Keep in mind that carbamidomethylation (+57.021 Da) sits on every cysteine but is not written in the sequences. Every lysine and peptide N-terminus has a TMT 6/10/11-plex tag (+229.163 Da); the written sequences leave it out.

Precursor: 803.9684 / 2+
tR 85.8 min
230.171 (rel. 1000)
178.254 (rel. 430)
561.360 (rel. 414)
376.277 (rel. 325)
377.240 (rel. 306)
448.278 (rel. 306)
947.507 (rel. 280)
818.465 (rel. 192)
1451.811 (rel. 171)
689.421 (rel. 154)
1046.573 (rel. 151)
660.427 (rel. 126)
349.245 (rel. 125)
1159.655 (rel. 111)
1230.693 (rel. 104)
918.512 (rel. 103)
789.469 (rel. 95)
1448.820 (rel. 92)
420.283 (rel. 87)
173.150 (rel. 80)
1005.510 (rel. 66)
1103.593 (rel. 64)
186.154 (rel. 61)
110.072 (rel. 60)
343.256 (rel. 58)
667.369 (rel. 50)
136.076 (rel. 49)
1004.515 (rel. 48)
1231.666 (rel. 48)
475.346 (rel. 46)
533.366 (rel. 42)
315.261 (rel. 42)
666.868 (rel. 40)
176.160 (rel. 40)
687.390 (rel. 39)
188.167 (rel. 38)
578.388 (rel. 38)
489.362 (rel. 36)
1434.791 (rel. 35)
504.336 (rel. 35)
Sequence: FALQEEVGQK 0.99
Chemical formula: C67[13C]8H121N15[15N]2O21
Calculated monoisotopic mass: 1605.9132 Da
Protein's organism: Desulfitobacterium hafniense
Order taken from the database: none
Interpreted peaks:
230.171 (rel. 1000) = cleaved tag
178.254 (rel. 430) = ?
561.360 (rel. 414) = b3
376.277 (rel. 325) = y1
377.240 (rel. 306) = b1
448.278 (rel. 306) = b2
947.507 (rel. 280) = b6
818.465 (rel. 192) = b5
1451.811 (rel. 171) = ?
689.421 (rel. 154) = b4
1046.573 (rel. 151) = b7
660.427 (rel. 126) = y4
349.245 (rel. 125) = a1
1159.655 (rel. 111) = y8
1230.693 (rel. 104) = y9
918.512 (rel. 103) = y6
789.469 (rel. 95) = y5
1448.820 (rel. 92) = ?
420.283 (rel. 87) = a2
173.150 (rel. 80) = ?
1005.510 (rel. 66) = ?
1103.593 (rel. 64) = b8
186.154 (rel. 61) = ?
110.072 (rel. 60) = ?
343.256 (rel. 58) = ?
667.369 (rel. 50) = ?
136.076 (rel. 49) = ?
1004.515 (rel. 48) = ?
1231.666 (rel. 48) = b9
475.346 (rel. 46) = ?
533.366 (rel. 42) = a3
315.261 (rel. 42) = ?
666.868 (rel. 40) = ?
176.160 (rel. 40) = ?
687.390 (rel. 39) = ?
188.167 (rel. 38) = ?
578.388 (rel. 38) = ?
489.362 (rel. 36) = ?
1434.791 (rel. 35) = ?
504.336 (rel. 35) = y2

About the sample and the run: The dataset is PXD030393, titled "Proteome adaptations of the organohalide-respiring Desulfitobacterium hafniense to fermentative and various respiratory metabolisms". The biological material was derived from Desulfitobacterium hafniense DCB-2. The sample: strain: DCB-2; material: cells; extract: OFF-Gel peptide fraction; fraction: 02. The peptides result from digestion with trypsin. The mass spectrometer used was Orbitrap Fusion Lumos, with HCD as the fragmentation method.